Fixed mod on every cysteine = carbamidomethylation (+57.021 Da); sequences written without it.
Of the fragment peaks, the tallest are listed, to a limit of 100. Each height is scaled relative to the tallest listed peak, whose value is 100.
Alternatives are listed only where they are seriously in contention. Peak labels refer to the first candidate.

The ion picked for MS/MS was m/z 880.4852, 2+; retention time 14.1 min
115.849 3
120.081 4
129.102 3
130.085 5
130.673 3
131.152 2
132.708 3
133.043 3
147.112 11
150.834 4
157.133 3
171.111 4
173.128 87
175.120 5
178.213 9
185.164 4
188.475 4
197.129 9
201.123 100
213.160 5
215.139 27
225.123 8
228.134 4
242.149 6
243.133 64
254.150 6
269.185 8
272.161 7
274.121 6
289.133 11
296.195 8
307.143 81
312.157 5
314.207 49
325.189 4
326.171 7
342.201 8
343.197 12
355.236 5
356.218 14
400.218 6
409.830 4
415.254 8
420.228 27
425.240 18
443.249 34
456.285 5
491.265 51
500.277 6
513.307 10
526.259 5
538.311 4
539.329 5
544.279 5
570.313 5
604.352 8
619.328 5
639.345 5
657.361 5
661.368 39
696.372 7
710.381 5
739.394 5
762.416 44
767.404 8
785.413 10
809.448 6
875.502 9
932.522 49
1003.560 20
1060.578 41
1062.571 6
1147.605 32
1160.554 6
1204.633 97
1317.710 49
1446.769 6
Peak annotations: y1 +K = 147.112 | y2 +C = 307.143 | y3 +I = 420.228 | y4 +A = 491.265 | y5 +L = 604.352 | y6 +G = 661.368 | y7 +T = 762.416 | y8 +L = 875.502 | y9 +G = 932.522 | y10 +A = 1003.560 | y11 +G = 1060.578 | y12 +S = 1147.605 | y13 +G = 1204.633 | y14 +L = 1317.710 | y15 +E = 1446.769 | b2 +TV = 201.123 | b3 +L = 314.207 | b4 +E = 443.249 | y1-H2O = 129.102 | y1-NH3 = 130.085 | y2-H2O = 289.133 | b3-H2O = 296.195 | b4-H2O = 425.240 | b8-H2O = 739.394 | a2 = 173.128 | a4 = 415.254 | int. LG = 171.111 | int. VL-CO = 185.164 | int. LT-H2O = 197.129 | int. VL = 213.160 | int. LT = 215.139 | int. LE-H2O = 225.123 | int. AGL = 242.149 | int. LE = 243.133 | int. GLT-H2O = 254.150 | int. GLT = 272.161 | int. IC = 274.121 | int. VLE = 342.201 | int. AGLT = 343.197 | int. GLAI = 355.236 | int. LEL = 356.218 | imm(C(cam)) = 133.043
Likeliest peptide: TVLELGSGAGLTGLAICK (99%)
Mods: only the fixed ones | Monoisotopic mass: 1758.9550 Da | Error: +0.5 ppm | Backbone bonds with an ion: 16 of 17 | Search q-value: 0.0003 | Observed mass: 1758.956 Da

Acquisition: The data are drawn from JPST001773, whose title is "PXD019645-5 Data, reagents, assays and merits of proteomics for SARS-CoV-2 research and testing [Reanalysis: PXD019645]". Digestion enzyme: trypsin. The instrument in this experiment was Orbitrap Fusion Lumos.